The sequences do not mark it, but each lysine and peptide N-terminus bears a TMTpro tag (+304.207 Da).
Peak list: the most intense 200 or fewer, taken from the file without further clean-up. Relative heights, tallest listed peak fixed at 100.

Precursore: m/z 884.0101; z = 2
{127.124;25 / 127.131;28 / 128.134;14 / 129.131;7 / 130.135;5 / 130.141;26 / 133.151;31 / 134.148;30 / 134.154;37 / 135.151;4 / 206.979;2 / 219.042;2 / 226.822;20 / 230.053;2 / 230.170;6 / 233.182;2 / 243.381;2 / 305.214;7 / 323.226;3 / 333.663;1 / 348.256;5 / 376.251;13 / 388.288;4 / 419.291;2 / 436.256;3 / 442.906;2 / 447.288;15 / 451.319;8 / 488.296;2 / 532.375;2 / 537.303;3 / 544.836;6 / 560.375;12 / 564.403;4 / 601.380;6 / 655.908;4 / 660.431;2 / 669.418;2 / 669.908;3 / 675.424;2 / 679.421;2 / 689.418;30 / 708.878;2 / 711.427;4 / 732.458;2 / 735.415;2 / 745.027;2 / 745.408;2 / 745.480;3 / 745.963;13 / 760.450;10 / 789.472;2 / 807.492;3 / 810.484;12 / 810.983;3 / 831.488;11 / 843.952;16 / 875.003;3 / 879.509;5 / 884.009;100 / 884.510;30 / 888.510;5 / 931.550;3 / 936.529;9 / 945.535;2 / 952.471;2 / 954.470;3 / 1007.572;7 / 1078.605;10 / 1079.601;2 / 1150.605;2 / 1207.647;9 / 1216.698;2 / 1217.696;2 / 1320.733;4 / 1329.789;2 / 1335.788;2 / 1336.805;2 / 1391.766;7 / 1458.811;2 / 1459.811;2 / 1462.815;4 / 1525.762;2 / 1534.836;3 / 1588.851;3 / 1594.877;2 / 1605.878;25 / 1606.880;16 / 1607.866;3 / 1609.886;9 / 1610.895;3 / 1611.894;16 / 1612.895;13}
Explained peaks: 879.509 is y5; 936.529 is y6; 1007.572 is y7; 1078.605 is y8; 1207.647 is y9; 1320.733 is y10; 1391.766 is y11; 376.251 is b1; 447.288 is b2; 560.375 is b3; 689.418 is b4; 760.450 is b5; 831.488 is b6; 888.510 is b7; 945.535 is b8; 745.963 is b10^2+; 810.484 is b11^2+; 348.256 is a1; 419.291 is a2; 532.375 is a3; 732.458 is a5; 875.003 is p-H2O^2+; 884.009 is p^2+; 660.431 is internal-GGKI; 305.214 is intact tag; 127.124 is reporter ion; 127.131 is reporter ion; 128.134 is reporter ion; 129.131 is reporter ion; 130.135 is reporter ion; 130.141 is reporter ion; 133.151 is reporter ion; 134.148 is reporter ion; 134.154 is reporter ion; 135.151 is reporter ion; 810.983 is b11^2+ iso1; 884.510 is p^2+ iso1; 1079.601 is y8 iso1
Peptide call: AAIEAAGGKIEE
Confidence: 99%
Modifications: only the fixed ones | Elemental formula: C65[13C]14H133N15[15N]4O25 | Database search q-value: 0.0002 | Measured neutral mass: 1766.006 Da | Stretches of unproven order: K9-I10

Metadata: Digestion: trypsin. Data were collected on Orbitrap Fusion Lumos.